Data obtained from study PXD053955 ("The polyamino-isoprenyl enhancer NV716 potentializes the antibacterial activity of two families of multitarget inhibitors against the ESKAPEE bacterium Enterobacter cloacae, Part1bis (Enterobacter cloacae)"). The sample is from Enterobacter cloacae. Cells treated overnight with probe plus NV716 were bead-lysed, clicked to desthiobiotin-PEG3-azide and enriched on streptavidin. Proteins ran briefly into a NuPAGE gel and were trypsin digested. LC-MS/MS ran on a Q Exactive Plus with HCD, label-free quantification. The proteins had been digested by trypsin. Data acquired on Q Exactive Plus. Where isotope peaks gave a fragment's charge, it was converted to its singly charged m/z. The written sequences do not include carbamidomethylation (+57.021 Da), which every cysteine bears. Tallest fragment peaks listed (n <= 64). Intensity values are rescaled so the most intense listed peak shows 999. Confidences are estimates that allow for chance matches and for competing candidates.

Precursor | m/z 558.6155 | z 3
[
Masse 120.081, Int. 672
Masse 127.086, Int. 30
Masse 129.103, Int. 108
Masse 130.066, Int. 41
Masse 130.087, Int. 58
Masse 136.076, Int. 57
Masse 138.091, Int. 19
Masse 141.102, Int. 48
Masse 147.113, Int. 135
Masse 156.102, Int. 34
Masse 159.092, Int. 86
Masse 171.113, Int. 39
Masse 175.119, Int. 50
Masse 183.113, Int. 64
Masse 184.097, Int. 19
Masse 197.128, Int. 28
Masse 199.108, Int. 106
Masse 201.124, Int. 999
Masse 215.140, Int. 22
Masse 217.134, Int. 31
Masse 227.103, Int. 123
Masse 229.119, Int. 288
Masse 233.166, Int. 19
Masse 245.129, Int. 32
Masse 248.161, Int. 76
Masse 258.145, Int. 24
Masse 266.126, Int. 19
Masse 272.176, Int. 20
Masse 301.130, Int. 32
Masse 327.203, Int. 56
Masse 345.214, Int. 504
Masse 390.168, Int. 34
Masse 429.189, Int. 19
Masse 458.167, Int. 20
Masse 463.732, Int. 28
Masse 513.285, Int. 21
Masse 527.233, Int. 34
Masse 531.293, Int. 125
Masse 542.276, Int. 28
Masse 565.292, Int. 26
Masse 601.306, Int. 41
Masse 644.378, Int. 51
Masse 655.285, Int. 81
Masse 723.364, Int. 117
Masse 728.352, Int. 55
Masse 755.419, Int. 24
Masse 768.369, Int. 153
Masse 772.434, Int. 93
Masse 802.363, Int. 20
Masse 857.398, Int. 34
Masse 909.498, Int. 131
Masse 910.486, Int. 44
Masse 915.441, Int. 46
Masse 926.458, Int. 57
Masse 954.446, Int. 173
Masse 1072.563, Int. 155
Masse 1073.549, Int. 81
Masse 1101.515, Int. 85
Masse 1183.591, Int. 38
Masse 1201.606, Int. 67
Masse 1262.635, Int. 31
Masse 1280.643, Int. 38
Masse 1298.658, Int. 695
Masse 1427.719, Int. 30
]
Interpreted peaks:
  147.113 y1
  248.161 y2
  345.214 y3
  531.293 y4
  644.378 y5
  772.434 y6
  909.498 y7
  1072.563 y8
  1201.606 y9
  601.306 y9 2+
  1298.658 y10
  723.364 y11 2+
  229.119 b2
  129.103 y1-H2O
  130.087 y1-NH3
  327.203 y3-H2O
  513.285 y4-H2O
  1183.591 y9-H2O
  1280.643 y10-H2O
  1427.719 y11-H2O
  201.124 a2
  171.113 int PT-CO
  199.108 int PT
  217.134 int FP-CO
  227.103 int PE
  245.129 int FP
  266.126 int HQ
  301.130 int YH
  390.168 int PEY
  429.189 int YHQ
  542.276 int YHQL
  565.292 int HQLW
  655.285 int PEYHQ
  768.369 int PEYHQL
  120.081 imm. F
  136.076 imm. Y
  159.092 imm. W
Rank 1: DLFPEYHQLWPTK (very high, 99%)
Modified residues: none | Elemental formula: C81H112N18O21 | Share of listed intensity explained: 82% | Residues whose order the peaks leave open: D1-L2